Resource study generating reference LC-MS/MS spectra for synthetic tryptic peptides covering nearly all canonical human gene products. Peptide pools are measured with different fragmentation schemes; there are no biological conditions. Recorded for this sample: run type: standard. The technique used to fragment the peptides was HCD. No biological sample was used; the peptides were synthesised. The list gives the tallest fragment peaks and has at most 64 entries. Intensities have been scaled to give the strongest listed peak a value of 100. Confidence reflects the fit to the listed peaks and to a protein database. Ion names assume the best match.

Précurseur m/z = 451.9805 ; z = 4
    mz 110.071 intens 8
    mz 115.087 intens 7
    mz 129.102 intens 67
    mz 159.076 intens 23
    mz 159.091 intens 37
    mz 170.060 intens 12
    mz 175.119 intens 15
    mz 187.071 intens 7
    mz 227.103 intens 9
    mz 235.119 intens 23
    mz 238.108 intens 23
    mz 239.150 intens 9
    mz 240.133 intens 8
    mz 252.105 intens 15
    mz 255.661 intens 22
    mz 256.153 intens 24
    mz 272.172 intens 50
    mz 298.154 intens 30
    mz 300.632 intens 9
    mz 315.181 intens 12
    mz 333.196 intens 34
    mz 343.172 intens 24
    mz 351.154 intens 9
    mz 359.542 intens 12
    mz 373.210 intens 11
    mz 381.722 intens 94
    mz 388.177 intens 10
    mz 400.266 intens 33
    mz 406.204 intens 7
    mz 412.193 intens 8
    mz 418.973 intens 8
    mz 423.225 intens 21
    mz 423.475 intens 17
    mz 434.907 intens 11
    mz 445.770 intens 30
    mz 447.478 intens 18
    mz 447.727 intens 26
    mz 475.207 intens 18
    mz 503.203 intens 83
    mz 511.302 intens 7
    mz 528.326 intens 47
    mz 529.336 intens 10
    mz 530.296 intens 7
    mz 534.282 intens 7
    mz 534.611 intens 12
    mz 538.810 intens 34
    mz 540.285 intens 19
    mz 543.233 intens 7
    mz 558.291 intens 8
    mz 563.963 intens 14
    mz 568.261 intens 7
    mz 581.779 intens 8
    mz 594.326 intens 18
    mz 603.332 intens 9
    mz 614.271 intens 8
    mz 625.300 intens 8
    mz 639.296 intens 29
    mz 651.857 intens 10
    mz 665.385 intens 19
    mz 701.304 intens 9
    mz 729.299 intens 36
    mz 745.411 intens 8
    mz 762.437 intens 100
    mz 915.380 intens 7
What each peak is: {"H immonium": 110.07, "a2": 159.08, "W immonium": 159.09, "y1": 175.12, "b2": 187.07, "internal PE": 227.10, "internal PH": 235.12, "b4++": 252.11, "y4-NH3++": 256.15, "y2": 272.17, "b5++": 300.63, "a3": 315.18, "y5++": 333.20, "b3": 343.17, "y8+++": 359.54, "y6-NH3++": 373.21, "y6++": 381.72, "internal ARC(cam)": 388.18, "y3": 400.27, "y13++++": 423.23, "y13++++ iso1": 423.48, "y10+++": 434.91, "y7++": 445.77, "precursor-H2O++++": 447.48, "precursor-NH3++++": 447.73, "a4": 475.21, "b4": 503.20, "y4-NH3": 511.30, "y4": 528.33, "y8-NH3++": 530.30, "y8++": 538.81, "y12+++": 540.29, "internal RC(cam)PE": 543.23, "y13+++": 563.96, "y9-H2O++": 594.33, "y9++": 603.33, "b10++": 639.30, "y10++": 651.86, "y5": 665.39, "a6": 701.30, "b6": 729.30, "y6-NH3": 745.41, "y6": 762.44, "b7": 915.38}
Proposed peptides:
1. DARC(cam)PEWKPHQKPR (0.99)
Modified residues: carbamidomethylation on C4 | Elemental formula: C78H121N27O21S | Calculated monoisotopic mass: 1803.8951 Da | Matched intensity: 79% | Neutral mass: 1803.893 Da | Order not shown by the fragments: none